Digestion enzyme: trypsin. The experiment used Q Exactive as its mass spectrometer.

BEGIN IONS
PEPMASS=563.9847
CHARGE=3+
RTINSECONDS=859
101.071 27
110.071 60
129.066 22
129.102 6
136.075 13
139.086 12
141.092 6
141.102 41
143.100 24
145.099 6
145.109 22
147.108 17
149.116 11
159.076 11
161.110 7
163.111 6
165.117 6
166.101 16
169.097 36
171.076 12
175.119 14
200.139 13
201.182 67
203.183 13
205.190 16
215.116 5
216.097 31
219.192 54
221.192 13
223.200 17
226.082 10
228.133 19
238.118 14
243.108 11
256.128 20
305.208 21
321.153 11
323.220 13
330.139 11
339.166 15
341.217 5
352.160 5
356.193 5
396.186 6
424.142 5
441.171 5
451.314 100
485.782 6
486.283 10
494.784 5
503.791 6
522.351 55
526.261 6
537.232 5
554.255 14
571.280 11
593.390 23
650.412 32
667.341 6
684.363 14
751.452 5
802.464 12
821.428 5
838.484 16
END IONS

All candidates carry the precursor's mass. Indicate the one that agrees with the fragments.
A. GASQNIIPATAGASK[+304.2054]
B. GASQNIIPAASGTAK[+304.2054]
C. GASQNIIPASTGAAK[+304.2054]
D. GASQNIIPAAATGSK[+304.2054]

Final answer: C, GASQNIIPASTGAAK[+304.2054]. Totals of matched b and y ions: 7 for A, 8 for B, 11 for C and 7 for D.

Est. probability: 0.99
Ion assignments: a2+ = 101.071 | b2+ = 129.066 | b3+ = 216.097 | internal-PAS-H2O = 238.118 | internal-PAS = 256.128 | whole tag = 305.208 | internal-SQN = 330.139 | internal-NII = 341.217 | internal-QNI = 356.193 | b5-NH3+ = 441.171 | y1+ = 451.314 | y8-H2O++ = 494.784 | y8++ = 503.791 | y2+ = 522.351 | b6-NH3+ = 554.255 | b6+ = 571.280 | y3+ = 593.390 | y4+ = 650.412 | b7-NH3+ = 667.341 | b7+ = 684.363 | y5+ = 751.452 | y6+ = 838.484